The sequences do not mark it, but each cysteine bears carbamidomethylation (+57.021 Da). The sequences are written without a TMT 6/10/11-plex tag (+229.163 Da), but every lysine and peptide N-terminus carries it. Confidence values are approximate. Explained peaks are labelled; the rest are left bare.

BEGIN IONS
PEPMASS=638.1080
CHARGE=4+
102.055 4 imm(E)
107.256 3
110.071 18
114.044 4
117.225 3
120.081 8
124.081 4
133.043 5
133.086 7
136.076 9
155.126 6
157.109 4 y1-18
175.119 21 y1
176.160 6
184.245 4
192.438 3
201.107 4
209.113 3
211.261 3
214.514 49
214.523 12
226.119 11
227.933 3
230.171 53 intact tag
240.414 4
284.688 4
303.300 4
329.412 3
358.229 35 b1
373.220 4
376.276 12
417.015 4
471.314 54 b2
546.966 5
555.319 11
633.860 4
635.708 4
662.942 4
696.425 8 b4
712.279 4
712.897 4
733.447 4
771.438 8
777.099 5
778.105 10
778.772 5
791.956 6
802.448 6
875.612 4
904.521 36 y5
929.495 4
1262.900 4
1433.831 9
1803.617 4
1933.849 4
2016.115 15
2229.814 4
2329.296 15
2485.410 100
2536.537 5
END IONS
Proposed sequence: QIPQATASM[+15.9949]KDGKWER (prob. 90%)
PTMs: oxidation on M9
Molecular formula: C103[13C]12H188N27[15N]3O32S
Theoretical neutral mass: 2548.4040 Da
Intensity explained: 32%
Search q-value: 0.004
Order not shown by the fragments: P3-Q4, A5-D11, G12-E15

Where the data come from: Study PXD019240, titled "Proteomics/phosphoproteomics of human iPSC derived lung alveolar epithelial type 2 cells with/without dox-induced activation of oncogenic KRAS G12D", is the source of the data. Origin (species): Homo sapiens. Experimental condition: strain: iPSC line with NKX2-1 GFP and SFTPC tdTomato reporters; material: iPSC-derived alveolar epithelial type 2 cells; genotype: doxycycline-inducible KRAS G12D in AAVS1; extract: whole proteome; tmt mix: doxycycline vs vehicle. Digestion protease: trypsin. Instrument = Q Exactive HF-X. Multiply charged fragments may be listed at their singly charged m/z, since the data were charge-deconvoluted.